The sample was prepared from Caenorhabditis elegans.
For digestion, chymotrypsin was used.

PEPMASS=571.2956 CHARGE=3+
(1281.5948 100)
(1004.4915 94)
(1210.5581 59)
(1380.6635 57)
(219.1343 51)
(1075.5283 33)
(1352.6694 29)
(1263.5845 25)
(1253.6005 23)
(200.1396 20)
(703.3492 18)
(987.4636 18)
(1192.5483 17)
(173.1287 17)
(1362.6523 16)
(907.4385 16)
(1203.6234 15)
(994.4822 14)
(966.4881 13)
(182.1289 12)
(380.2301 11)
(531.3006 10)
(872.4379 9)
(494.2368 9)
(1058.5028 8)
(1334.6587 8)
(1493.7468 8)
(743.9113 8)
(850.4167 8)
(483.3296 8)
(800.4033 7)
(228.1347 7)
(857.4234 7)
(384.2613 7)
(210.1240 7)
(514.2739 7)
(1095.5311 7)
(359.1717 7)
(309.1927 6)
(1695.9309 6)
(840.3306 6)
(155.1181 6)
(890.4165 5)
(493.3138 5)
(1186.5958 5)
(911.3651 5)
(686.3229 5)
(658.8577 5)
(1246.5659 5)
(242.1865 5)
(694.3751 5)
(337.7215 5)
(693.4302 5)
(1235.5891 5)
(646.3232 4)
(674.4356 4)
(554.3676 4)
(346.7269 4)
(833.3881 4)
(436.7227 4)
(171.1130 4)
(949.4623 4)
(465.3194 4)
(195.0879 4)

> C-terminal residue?
L/I, leucine or isoleucine.

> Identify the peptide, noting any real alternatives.
KRDNSAQGHTDAVISL
Conf.: 99%

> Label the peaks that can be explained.
171.1130	int. AV
195.0879	int. GH
219.1343	y2
514.2739	b4
800.4033	b7
857.4234	b8
966.4881	a9
994.4822	b9
1095.5311	b10
1192.5483	b11-H2O
1210.5581	b11
1253.6005	a12
1263.5845	b12-H2O
1281.5948	b12
1352.6694	a13
1362.6523	b13-H2O
1380.6635	b13
1493.7468	b14

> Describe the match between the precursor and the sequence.
Theoretical m/z = 571.2956, thus error = 0.0 ppm.

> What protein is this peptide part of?
WD_REPEATS_REGION domain-containing protein (pwp-1, Q9NAQ2), residues 237 to 252.

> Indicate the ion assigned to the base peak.
The m/z 1281.5948 peak is b12, meaning the first 12 residues (KRDNSAQGHTDA), charge 1+.

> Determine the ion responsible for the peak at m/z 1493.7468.
Ion b14 is the peak at m/z 1493.7468: the first 14 residues (KRDNSAQGHTDAVI), charge 1+.